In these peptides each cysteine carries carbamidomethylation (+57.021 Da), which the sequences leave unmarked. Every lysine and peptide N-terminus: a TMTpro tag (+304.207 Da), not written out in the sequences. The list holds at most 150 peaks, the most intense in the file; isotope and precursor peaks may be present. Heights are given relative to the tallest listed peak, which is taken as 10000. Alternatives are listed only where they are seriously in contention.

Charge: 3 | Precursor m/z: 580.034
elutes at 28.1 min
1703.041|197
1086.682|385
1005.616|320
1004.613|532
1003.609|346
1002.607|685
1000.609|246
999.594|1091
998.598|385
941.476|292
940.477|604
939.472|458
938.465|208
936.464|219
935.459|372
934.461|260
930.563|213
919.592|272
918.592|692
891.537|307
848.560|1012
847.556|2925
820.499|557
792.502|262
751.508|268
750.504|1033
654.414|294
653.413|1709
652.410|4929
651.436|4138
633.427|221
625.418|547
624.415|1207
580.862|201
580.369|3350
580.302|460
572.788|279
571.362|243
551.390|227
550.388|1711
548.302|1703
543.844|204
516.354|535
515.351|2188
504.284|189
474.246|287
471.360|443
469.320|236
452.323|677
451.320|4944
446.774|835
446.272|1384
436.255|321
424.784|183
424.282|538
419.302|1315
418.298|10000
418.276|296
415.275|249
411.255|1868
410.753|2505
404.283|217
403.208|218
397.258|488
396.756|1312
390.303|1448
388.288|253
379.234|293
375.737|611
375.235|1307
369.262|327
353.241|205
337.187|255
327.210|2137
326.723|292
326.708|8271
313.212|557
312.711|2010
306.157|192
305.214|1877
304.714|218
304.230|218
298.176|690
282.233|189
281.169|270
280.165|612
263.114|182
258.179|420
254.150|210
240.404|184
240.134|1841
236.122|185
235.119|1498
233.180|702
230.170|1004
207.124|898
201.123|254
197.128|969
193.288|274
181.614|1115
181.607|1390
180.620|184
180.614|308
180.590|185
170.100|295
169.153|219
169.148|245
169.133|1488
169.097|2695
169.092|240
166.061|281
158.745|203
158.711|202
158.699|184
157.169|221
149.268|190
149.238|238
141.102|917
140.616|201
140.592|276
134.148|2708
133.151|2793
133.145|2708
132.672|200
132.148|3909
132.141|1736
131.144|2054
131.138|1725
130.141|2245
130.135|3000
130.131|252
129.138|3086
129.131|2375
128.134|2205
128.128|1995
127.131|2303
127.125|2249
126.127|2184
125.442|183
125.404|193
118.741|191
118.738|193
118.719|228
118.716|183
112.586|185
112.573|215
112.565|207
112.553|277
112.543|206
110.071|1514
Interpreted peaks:
y1	451.320
y2	550.388
y3	651.436
y4	750.504
y5	847.556
y5(2+)	424.282
y6	918.592
y8	1086.682
y8(2+)	543.844
b1	418.298
b2	515.351
b3	652.410
b3(2+)	326.708
b4(2+)	375.235
b5	820.499
b5(2+)	410.753
b6	891.537
b6(2+)	446.272
y3-18	633.427
y5-18(2+)	415.275
a1	390.303
a3	624.415
a5	792.502
internal PA-28	141.102
internal PA	169.097
internal PV-28	169.133
internal PV	197.128
internal VT	201.123
internal PH-28	207.124
internal PH	235.119
internal PAA	240.134
internal PVT-18	280.165
internal PVT	298.176
internal HPA	306.157
internal PAAP	337.187
internal PHPA	403.208
internal PAAPV	436.255
internal PHPAA	474.246
H immonium	110.071
cleaved tag	305.214
reporter	126.127
reporter	127.125
reporter	127.131
reporter	128.128
reporter	128.134
reporter	129.131
reporter	129.138
reporter	130.131
reporter	130.135
reporter	130.141
reporter	131.138
reporter	131.144
reporter	132.141
reporter	132.148
reporter	133.145
reporter	133.151
reporter	134.148
internal PH M+1	236.122
internal PVT-18 M+1	281.169
b3(2+) M+1	327.210
b4(2+) M+1	375.737
b5(2+) M+1	411.255
b1 M+1	419.302
y5(2+) M+1	424.784
b6(2+) M+1	446.774
y1 M+1	452.323
b2 M+1	516.354
y2 M+1	551.390
a3 M+1	625.418
b3 M+1	653.413
b3 M+2	654.414
y4 M+1	751.508
y5 M+1	848.560
y6 M+1	919.592
Leading candidate: LPHPAAPVTVK (99%)
Mods: only the fixed ones
Monoisotopic mass: 1737.0798 Da
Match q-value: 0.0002
Protein's organism: Homo sapiens
Stretches of unproven order: none

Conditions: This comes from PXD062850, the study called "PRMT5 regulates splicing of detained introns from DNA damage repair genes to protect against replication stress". Organism(s): Homo sapiens. Sample details: material: Merkel cell carcinoma cells. Enzymatic digestion was performed using trypsin. The instrument was Orbitrap Eclipse, and the fragmentation method was HCD.